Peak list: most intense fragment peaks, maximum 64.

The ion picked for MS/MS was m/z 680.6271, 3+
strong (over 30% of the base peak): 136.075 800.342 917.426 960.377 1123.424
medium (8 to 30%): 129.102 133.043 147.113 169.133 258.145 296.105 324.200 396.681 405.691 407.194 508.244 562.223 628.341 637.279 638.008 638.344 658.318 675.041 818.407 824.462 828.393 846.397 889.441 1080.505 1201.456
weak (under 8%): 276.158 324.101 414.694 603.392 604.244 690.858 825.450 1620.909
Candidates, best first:
  TTRSPDTSAYC[Carbamidomethyl]YETMEK	0.99
Mods: carbamidomethylation on C11 | Molecular formula: C84H130N22O33S2 | Calculated monoisotopic mass: 2038.8612 Da | Backbone bonds with an ion: 10 of 16 | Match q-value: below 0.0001 | Source protein: Microtubule-associated protein 1B (Map1b, P14873) | Position in protein: 2027-2043 | Taxon: Mus musculus | Neutral mass: 2038.859 Da | Order not shown by the fragments: T1-D6, T7-S8
Peak assignments:
  129.102 y1-H2O
  133.043 Imm-C(cam)
  136.075 Imm-Y
  147.113 y1
  258.145 y2-H2O
  276.158 y2
  296.105 internal YC[Carbamidomethyl]-CO
  324.101 internal YC[Carbamidomethyl]
  407.194 y3
  414.694 b8-H2O(2+)
  508.244 y4
  562.223 y8(2+)
  637.279 y5
  658.318 b6
  800.342 y6
  828.393 b8-H2O
  846.397 b8
  917.426 b9
  960.377 y7
  1080.505 b10
  1123.424 y8

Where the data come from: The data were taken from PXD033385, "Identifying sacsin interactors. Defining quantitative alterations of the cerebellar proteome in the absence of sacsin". Organisms in this study: Homo sapiens and Mus musculus. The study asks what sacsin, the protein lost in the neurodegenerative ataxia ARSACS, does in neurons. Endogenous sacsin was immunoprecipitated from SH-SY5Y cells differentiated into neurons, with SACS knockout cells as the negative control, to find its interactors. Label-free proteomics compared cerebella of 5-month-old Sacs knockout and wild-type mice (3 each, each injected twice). Cleaved with trypsin. Fragmentation was done with HCD.